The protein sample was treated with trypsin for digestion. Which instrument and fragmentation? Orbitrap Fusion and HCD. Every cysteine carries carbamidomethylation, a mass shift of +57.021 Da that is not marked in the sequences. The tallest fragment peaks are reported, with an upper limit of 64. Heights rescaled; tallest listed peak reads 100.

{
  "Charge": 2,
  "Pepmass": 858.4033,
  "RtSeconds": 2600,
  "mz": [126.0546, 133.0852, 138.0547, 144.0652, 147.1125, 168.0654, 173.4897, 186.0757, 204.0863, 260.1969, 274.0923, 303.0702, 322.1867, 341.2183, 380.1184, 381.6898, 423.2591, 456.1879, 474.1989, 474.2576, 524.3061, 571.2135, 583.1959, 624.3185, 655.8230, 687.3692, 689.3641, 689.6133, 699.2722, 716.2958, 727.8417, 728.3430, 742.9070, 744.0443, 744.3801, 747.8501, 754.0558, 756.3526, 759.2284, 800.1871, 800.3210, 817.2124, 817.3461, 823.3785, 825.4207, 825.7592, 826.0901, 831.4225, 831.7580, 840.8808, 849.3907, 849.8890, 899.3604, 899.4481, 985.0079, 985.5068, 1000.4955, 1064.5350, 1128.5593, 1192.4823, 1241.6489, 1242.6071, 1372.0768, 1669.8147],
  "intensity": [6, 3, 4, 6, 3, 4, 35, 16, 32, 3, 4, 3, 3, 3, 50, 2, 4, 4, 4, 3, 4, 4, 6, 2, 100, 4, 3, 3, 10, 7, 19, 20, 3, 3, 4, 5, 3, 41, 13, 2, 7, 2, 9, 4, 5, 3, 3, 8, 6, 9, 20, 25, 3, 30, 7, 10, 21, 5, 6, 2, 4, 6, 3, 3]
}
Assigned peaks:
y(1)	147.1125
y(2)	260.1969
y(3)	423.2591
b(5)-H2O	456.1879
b(5)	474.1989
y(4)	524.3061
b(6)-NH3	571.2135
y(5)	687.3692
b(7)-NH3	699.2722
b(7)	716.2958
y(12)^2	727.8417
y(12)^2 13C	728.3430
y(13)^2	756.3526
b(8)-NH3	800.3210
b(8)	817.3461
precursor-H2O^2	849.3907
precursor-NH3^2	849.8890
y(7)	899.4481
y(8)	1000.4955
y(9)	1128.5593
b(11)	1192.4823
y(10)	1242.6071
Matches:
1) GFGPDNQTPDYTYLK (confidence 99%)
PTMs: none; Precursor error: +4.8 ppm; Share of listed intensity explained: 39%; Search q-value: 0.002; Precursor neutral mass: 1714.792 Da; Termini: one end was not made by the enzyme; Order taken from the database: G1-F2, P4-D5, P9-D10